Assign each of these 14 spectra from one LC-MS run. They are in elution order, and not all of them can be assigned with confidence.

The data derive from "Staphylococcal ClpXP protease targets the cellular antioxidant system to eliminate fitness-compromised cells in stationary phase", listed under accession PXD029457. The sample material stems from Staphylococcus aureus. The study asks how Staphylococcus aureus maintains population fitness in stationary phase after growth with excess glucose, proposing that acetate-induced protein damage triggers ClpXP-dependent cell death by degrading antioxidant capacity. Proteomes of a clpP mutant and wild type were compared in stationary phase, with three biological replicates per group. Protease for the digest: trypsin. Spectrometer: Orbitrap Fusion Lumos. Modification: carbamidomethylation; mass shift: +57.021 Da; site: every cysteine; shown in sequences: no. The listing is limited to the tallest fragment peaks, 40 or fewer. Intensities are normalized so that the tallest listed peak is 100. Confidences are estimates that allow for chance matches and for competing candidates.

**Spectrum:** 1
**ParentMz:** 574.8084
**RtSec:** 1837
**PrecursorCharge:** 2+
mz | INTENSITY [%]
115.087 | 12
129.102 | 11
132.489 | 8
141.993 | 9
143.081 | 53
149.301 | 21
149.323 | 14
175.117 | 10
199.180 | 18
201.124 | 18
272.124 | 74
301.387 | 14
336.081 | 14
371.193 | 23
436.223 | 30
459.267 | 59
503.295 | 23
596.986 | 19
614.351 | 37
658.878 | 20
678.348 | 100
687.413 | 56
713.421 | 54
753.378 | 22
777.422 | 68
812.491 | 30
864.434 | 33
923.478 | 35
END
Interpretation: AAEVVLEAAM(ox)K via the M+1 peak
Confidence: 99%
Calculated monoisotopic mass: 1146.5955 Da
Bonds covered: 5 of 10
Measured neutral mass: 1147.602 Da (M+1 peak)
What each peak is: {"a2": 115.09, "y1-H2O": 129.10, "b2": 143.08, "b3": 272.12, "b4": 371.19, "y4": 436.22, "y6-CH4SO": 614.35, "y6": 678.35, "y7-CH4SO": 713.42, "y7": 777.42, "y8-CH4SO": 812.49}

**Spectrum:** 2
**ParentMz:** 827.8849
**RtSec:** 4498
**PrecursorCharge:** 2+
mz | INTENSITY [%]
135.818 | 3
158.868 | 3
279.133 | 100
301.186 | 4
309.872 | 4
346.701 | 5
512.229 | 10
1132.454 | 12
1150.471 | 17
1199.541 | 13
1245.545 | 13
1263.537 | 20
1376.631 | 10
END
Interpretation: ENVM(ox)YVHCTLLPY
Confidence: 90%
Calculated monoisotopic mass: 1653.7531 Da
Mass error: +1.3 ppm
Bonds covered: 3 of 12
Source protein: CTP synthase (pyrG, P65923)
Measured neutral mass: 1653.755 Da
What each peak is: {"y2": 279.13, "HCTL internal": 512.23, "b9-H2O": 1132.45, "b9": 1150.47, "b10-H2O": 1245.55, "b10": 1263.54, "b11": 1376.63}

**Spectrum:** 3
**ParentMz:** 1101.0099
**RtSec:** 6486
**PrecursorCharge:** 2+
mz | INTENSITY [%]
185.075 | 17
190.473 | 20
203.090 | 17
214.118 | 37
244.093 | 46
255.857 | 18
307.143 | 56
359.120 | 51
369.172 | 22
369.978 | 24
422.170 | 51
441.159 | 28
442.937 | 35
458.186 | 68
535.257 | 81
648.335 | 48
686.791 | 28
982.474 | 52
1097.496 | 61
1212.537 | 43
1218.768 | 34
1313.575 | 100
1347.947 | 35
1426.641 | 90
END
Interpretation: VNEDVAFITDN(deam)GNYILDCK
Confidence: 98%
Calculated monoisotopic mass: 2199.9994 Da
Mass error: +2.6 ppm
Bonds covered: 11 of 18
Source protein: Ribose-5-phosphate isomerase A (rpiA, P66694)
Measured neutral mass: 2200.005 Da
What each peak is: {"b2": 214.12, "NE internal": 244.09, "y2": 307.14, "NED internal": 359.12, "y3": 422.17, "b4-NH3": 441.16, "b4": 458.19, "y4": 535.26, "y5": 648.34, "y8": 982.47, "y9": 1097.50, "y10": 1212.54, "y11": 1313.58, "y12": 1426.64}

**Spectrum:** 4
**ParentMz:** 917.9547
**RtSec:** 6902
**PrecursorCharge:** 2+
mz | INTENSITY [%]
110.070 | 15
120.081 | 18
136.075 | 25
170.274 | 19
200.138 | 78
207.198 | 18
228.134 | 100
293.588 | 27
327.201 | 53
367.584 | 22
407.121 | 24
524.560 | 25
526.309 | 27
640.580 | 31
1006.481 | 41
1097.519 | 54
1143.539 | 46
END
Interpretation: NIVAAGLADQCEVQLAY
Confidence: 40%
Competing matches: another sequence or form (60%)
Measured neutral mass: 1833.895 Da
What each peak is: {"imm. Y": 136.08, "a2": 200.14, "b2": 228.13, "b3": 327.20, "b6": 526.31}

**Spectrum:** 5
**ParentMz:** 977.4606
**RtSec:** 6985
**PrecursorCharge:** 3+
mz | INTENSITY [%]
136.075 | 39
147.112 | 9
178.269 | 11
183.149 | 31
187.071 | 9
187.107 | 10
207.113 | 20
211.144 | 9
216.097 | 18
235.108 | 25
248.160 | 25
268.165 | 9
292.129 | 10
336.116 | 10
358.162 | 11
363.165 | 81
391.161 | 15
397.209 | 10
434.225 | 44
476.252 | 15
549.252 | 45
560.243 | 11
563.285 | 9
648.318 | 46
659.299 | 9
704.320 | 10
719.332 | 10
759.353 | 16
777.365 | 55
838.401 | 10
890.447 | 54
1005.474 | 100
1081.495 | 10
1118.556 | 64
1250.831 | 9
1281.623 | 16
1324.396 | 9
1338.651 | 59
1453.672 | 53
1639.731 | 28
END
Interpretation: AYQISQFDQPIGEN(deam)GYIDIEVDGETK
Confidence: 90%
Calculated monoisotopic mass: 2929.3505 Da
Mass error: +3.2 ppm
Bonds covered: 19 of 25
Measured neutral mass: 2929.360 Da
What each peak is: {"imm. Y": 136.08, "y1": 147.11, "PI-CO internal": 183.15, "GE internal": 187.07, "a2": 207.11, "PI internal": 211.14, "SQ internal": 216.10, "b2": 235.11, "y2": 248.16, "PIG internal": 268.17, "YQ internal": 292.13, "DIE internal": 358.16, "b3": 363.17, "QFD internal": 391.16, "PIGE internal": 397.21, "y4": 434.23, "b4": 476.25, "y5": 549.25, "b5": 563.29, "y6": 648.32, "y7-H2O": 759.35, "y7": 777.37, "b7": 838.40, "y8": 890.45, "y9": 1005.47, "b9": 1081.50, "y10": 1118.56, "y11": 1281.62, "y12": 1338.65, "y13": 1453.67, "y15": 1639.73}

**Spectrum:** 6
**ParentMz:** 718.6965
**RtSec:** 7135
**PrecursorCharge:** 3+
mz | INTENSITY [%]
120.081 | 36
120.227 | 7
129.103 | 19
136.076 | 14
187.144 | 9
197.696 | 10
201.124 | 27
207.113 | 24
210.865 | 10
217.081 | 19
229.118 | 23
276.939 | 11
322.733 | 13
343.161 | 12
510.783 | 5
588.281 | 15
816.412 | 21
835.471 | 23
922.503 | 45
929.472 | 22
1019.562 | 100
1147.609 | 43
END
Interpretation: SFSDDQTLLGAPSGFEITIR
Confidence: 60%
Competing matches: another sequence or form (40%)
Measured neutral mass: 2153.068 Da
What each peak is: {"imm. F": 120.08, "a2": 207.11, "y7": 835.47, "y8": 922.50, "y9": 1019.56, "y11": 1147.61}

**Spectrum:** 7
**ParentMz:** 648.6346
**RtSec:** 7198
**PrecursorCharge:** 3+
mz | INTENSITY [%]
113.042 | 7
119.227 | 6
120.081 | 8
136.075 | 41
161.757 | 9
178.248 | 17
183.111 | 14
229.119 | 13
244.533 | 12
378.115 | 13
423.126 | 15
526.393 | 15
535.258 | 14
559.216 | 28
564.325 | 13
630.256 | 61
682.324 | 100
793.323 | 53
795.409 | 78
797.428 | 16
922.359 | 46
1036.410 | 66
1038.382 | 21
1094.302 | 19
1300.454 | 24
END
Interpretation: M(ox)NTVD(-h2o)AYENLLFDCLK
Confidence: 50%
Competing matches: M(ox)NT(-h2o)VDAYENLLFDCLK (35%); another sequence or form (15%)
Measured neutral mass: 1942.882 Da
What each peak is (top candidate): {"imm. F": 120.08, "imm. Y": 136.08, "y4": 535.26, "b5": 559.22, "b6": 630.26, "y5": 682.32, "b7": 793.32, "y6": 795.41, "b8": 922.36, "b9": 1036.41}

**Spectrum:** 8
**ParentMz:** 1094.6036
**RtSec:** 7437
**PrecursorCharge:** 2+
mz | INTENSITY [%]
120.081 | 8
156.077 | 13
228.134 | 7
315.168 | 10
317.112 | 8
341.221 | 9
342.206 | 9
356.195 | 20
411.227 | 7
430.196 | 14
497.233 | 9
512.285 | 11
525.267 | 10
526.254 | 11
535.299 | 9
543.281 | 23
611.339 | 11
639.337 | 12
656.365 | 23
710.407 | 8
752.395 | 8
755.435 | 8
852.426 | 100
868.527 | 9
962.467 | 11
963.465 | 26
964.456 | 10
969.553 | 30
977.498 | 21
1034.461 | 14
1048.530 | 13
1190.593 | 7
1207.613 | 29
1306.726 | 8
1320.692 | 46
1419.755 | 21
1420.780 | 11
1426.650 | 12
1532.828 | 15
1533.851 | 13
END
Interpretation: LLDSNLLVINIQPNEGVSLH
Confidence: 99%
Calculated monoisotopic mass: 2187.1899 Da
Mass error: +1.2 ppm
Bonds covered: 10 of 19
Measured neutral mass: 2187.193 Da
What each peak is: {"y1": 156.08, "NL internal": 228.13, "SNL internal": 315.17, "DSN internal": 317.11, "NLL internal": 341.22, "b3": 342.21, "y3": 356.20, "b4-H2O": 411.23, "LDSN internal": 430.20, "y5": 512.29, "b5-H2O": 525.27, "b5-NH3": 526.25, "b5": 543.28, "b6-NH3": 639.34, "b6": 656.37, "y8": 852.43, "b8": 868.53, "y9-H2O": 962.47, "y9-NH3": 963.47, "y11-NH3": 1190.59, "y11": 1207.61, "y12": 1320.69, "y13": 1419.76}

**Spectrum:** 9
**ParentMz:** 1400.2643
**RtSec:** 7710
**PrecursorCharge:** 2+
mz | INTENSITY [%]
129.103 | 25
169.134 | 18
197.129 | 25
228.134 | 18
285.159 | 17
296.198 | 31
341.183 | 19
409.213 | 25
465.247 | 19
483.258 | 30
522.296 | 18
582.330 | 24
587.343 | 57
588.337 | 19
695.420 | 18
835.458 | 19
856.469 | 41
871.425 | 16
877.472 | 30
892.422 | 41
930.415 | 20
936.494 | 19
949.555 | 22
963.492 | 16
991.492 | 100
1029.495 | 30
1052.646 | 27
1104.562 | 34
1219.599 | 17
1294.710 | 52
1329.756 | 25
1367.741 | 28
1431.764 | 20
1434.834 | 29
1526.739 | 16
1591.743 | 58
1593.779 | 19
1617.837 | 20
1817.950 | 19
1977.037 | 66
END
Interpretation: AAGSPVVLKPSEETPFAAVILAEIFDK
Confidence: 90%
Calculated monoisotopic mass: 2798.5106 Da
Mass error: +1.2 ppm
Bonds covered: 7 of 26
Source protein: Putative aldehyde dehydrogenase (SAV2122, Q99SD6)
Measured neutral mass: 2798.514 Da
What each peak is: {"y1-H2O": 129.10, "y3": 409.21, "b6-H2O": 465.25, "b6": 483.26, "y4": 522.30, "b7": 582.33, "b8": 695.42, "y7": 835.46, "y18": 1977.04}

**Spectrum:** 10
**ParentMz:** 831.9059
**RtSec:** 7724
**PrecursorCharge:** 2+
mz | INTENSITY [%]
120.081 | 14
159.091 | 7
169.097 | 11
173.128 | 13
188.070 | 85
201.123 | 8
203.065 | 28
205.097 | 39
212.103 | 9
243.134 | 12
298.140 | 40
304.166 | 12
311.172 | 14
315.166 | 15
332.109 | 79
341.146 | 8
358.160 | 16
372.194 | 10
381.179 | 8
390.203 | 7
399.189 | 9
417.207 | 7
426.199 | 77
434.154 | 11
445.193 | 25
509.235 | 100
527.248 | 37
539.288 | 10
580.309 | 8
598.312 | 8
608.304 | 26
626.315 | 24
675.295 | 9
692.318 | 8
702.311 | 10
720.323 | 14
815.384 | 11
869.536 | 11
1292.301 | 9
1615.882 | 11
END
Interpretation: SDELFAGLPAEQTVW
Confidence: 90%
Calculated monoisotopic mass: 1661.7937 Da
Mass error: +2.1 ppm
Bonds covered: 6 of 14
Source protein: GMP synthase [glutamine-hydrolyzing] (guaA, P64296)
Measured neutral mass: 1661.797 Da
What each peak is: {"imm. F": 120.08, "imm. W": 159.09, "b2": 203.07, "y1": 205.10, "PAE internal": 298.14, "y2": 304.17, "b3": 332.11, "DEL internal": 358.16, "ELF-H2O internal": 372.19, "ELF internal": 390.20, "PAEQ internal": 426.20, "b4": 445.19, "PAEQT internal": 527.25, "PAEQTV internal": 626.32, "b7-H2O": 702.31, "b7": 720.32}

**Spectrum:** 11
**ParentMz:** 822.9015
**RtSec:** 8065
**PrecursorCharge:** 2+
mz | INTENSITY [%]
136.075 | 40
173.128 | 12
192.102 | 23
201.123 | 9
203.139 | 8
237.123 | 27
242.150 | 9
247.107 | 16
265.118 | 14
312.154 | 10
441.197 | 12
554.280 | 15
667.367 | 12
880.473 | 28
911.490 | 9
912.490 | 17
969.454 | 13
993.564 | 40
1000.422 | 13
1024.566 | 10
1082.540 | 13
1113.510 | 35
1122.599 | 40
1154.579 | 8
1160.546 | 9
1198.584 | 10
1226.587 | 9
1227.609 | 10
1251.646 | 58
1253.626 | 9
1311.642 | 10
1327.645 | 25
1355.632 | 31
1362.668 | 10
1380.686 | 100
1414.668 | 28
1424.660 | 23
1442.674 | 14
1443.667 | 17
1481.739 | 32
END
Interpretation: YTEEELNVLLESLA and a sodium ion in place of a proton (+21.982 Da), position not fixed by the fragments
Confidence: 90%
Source protein: 33 kDa chaperonin (hslO, P64400)
Measured neutral mass: 1643.788 Da
What each peak is: {"imm. Y": 136.08, "SL-CO internal": 173.13, "SL internal": 201.12, "y2": 203.14, "a2": 237.12, "b2-H2O": 247.11, "b2": 265.12, "y4": 441.20, "y5": 554.28, "y6": 667.37, "y8": 880.47, "y9": 993.56, "y10": 1122.60, "y11": 1251.65, "a11": 1327.65, "b11": 1355.63, "y12-H2O": 1362.67, "y12": 1380.69, "a12": 1414.67, "b12-H2O": 1424.66, "b12": 1442.67, "b12 isotope": 1443.67, "y13": 1481.74}

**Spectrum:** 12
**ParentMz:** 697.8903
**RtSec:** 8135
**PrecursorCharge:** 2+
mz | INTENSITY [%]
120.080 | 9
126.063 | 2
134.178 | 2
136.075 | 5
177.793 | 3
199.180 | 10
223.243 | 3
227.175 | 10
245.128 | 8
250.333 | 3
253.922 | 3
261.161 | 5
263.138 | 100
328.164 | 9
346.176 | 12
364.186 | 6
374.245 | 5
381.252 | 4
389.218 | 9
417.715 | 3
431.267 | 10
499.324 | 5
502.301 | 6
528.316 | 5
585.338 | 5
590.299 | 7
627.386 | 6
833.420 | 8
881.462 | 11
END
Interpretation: ILFVAATAPFTPF
Confidence: 75%
Competing matches: another sequence or form (25%)
Measured neutral mass: 1393.766 Da
What each peak is: {"imm. F": 120.08, "a2": 199.18, "b2": 227.18, "y2-H2O": 245.13, "LF internal": 261.16, "y2": 263.14, "y3-H2O": 346.18, "y3": 364.19, "b3": 374.25, "FVAA internal": 389.22, "LFVA internal": 431.27, "y5-H2O": 590.30, "y8-H2O": 833.42}

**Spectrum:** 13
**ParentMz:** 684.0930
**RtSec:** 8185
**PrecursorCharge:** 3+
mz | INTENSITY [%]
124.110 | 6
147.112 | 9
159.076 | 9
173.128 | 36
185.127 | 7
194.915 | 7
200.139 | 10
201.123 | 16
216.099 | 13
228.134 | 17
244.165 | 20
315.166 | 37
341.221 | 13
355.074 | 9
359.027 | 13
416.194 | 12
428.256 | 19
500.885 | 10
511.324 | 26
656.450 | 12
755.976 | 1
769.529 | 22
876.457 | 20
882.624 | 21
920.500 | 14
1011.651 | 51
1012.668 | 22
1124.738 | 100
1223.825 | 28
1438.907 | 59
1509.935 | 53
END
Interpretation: SLNLLASQVLEIIK(but)IVAR
Confidence: 55%
Competing matches: another sequence or form (45%)
Measured neutral mass: 2049.257 Da
What each peak is: {"AS internal": 159.08, "a2": 173.13, "LA internal": 185.13, "LN-CO internal": 200.14, "b2": 201.12, "SQ internal": 216.10, "LN internal": 228.13, "b3": 315.17, "LNL internal": 341.22, "b4": 428.26, "y5": 656.45, "y6": 769.53, "y7": 882.62, "y8": 1011.65, "y9": 1124.74, "y10": 1223.83, "y12": 1438.91, "y13": 1509.94}

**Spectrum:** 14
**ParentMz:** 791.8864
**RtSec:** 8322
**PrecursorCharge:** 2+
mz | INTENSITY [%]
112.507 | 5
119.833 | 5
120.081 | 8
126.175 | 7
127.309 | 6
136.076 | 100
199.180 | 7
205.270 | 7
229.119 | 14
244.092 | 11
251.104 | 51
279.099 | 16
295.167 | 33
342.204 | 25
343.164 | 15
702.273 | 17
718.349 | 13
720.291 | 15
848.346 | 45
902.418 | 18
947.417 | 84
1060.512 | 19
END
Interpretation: LGGDDFDQVIIDYL
Confidence: 90%
Calculated monoisotopic mass: 1581.7563 Da
Mass error: +1.3 ppm
Bonds covered: 6 of 13
Source protein: Chaperone protein DnaK (dnaK, P45554)
Measured neutral mass: 1581.758 Da
What each peak is: {"imm. F": 120.08, "imm. Y": 136.08, "ID internal": 229.12, "DY-CO internal": 251.10, "DY internal": 279.10, "y2": 295.17, "IID internal": 342.20, "b4": 343.16, "b7-H2O": 702.27, "b7": 720.29, "b8": 848.35, "b9": 947.42, "b10": 1060.51}